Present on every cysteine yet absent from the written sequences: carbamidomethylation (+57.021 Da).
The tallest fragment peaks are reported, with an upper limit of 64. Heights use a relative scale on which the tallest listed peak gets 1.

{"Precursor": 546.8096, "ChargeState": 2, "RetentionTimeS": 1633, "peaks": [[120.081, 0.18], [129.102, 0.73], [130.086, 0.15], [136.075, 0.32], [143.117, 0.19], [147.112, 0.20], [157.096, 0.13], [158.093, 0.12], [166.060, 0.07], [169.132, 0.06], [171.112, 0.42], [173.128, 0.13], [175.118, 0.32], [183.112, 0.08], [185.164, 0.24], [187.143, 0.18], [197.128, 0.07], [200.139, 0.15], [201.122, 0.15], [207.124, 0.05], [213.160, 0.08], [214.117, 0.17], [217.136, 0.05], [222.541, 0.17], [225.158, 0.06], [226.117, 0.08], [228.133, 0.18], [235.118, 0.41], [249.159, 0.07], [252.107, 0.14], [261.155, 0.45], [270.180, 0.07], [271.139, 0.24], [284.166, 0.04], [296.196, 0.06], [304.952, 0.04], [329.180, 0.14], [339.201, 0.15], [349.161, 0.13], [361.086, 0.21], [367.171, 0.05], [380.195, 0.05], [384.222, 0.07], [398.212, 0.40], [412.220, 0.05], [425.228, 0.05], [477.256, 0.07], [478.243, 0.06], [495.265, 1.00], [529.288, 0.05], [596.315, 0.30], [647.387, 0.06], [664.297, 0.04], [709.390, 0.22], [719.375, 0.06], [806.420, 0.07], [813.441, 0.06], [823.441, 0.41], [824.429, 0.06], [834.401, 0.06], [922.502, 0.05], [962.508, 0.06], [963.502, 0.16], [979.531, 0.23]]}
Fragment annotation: y1 +K = 147.11; y2 +N = 261.16; y3 +H = 398.21; y4 +P = 495.27; y5 +T = 596.32; y6 +L = 709.39; y7 +N = 823.44; y7^2+ = 412.22; y8 +V = 922.50; y9 +G = 979.53; b2 +IG = 171.11; b3 +V = 270.18; b4 +N = 384.22; y1-H2O = 129.10; y1-NH3 = 130.09; y4-H2O = 477.26; y4-NH3 = 478.24; y7-NH3 = 806.42; y9-NH3 = 962.51; a2 = 143.12; GV internal = 157.10; NL-CO internal = 200.14; PH-CO internal = 207.12; VN internal = 214.12; NL internal = 228.13; PH internal = 235.12; HN internal = 252.11; GVN internal = 271.14; NLT internal = 329.18; PHN internal = 349.16
Rank 1: IGVNLTPHNK - 99%
Molecular formula: C48H81N15O14
Monoisotopic mass: 1091.6087 Da
Precursor mass error: -3.7 ppm
Matched intensity: 66%
Bonds covered: 9 of 9
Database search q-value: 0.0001
Protein: Pyrroline-5-carboxylate reductase 1, mitochondrial (Pycr1, Q922W5)
Measured neutral mass: 1091.605 Da
Order taken from the database: none

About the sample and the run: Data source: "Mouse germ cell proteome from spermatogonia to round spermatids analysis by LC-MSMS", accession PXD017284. Sampled organism(s): Mus musculus. The sample: material: male germ cells; fraction: fraction 5. Enzyme: trypsin. The measurements used Q Exactive HF as the mass spectrometer and HCD for fragmentation.